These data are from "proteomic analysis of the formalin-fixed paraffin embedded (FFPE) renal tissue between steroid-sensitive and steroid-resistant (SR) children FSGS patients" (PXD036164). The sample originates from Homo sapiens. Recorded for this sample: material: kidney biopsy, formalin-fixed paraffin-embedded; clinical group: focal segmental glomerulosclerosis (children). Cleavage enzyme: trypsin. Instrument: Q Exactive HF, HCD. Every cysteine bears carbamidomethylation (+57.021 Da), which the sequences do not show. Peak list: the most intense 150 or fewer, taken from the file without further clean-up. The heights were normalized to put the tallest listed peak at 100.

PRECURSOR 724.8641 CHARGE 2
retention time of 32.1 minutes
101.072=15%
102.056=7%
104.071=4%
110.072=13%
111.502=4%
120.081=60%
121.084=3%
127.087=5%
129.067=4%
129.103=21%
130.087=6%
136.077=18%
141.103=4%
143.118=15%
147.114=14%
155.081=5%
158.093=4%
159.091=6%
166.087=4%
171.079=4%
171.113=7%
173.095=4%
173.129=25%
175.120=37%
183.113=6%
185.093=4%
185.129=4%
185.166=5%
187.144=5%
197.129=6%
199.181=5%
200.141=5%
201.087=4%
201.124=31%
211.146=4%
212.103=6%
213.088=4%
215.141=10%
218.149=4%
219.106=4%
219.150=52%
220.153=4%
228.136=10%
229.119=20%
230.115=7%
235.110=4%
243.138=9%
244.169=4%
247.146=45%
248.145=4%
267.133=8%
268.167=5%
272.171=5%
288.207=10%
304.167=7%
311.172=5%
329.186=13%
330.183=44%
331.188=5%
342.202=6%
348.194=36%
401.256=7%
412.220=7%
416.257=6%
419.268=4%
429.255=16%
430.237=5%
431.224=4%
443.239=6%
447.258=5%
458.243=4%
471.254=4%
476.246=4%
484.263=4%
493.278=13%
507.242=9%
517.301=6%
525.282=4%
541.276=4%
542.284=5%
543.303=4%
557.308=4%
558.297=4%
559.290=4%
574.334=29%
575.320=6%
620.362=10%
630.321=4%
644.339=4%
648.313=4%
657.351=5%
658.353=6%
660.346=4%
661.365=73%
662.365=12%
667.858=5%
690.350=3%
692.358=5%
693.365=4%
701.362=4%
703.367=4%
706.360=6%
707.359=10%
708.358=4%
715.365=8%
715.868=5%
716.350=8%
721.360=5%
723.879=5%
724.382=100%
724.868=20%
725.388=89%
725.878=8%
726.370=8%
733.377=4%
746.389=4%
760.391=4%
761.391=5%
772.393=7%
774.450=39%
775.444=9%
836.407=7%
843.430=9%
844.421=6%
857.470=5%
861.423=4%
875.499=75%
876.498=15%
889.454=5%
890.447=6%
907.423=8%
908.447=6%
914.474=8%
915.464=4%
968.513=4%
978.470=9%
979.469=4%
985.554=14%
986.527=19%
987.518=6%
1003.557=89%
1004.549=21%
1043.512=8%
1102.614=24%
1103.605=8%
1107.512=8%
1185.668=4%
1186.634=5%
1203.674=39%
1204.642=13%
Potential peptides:
#1 DLIEAADTIGQM(ox)R | 0.90
Chemical formula: C59H101N17O23S | Theoretical neutral mass: 1447.6977 Da | Precursor mass error: +11.0 ppm | Explained intensity: 12% | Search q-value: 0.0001 | Precursor neutral mass: 1447.714 Da | Stretches of unproven order: D1-L2, T8-I9, G10-M12
Assigned peaks: 101.07 -> imm. Q, 102.06 -> imm. E, 158.09 -> y1-NH3, 175.12 -> y1, 201.12 -> a2, 229.12 -> b2, 342.20 -> b3, 443.24 -> y4-CH4SO, 507.24 -> y4, 542.28 -> b5, 716.35 -> precursor-NH3++, 721.36 -> y6, 772.39 -> y7-CH4SO, 836.41 -> y7, 843.43 -> y8-CH4SO, 907.42 -> y8, 914.47 -> y9-CH4SO, 978.47 -> y9, 979.47 -> y9 isotope, 1043.51 -> y10-CH4SO, 1107.51 -> y10
Further peaks fit a co-eluting peptide: FVTVQTISGTGALR, charge 2, m/z 725.41; its peaks: 247.15 -> b2, 348.19 -> b3, 574.33 -> y6, 575.32 -> b5, 661.37 -> y7, 774.45 -> y8, 875.50 -> y9, 1003.56 -> y10, 1203.67 -> y12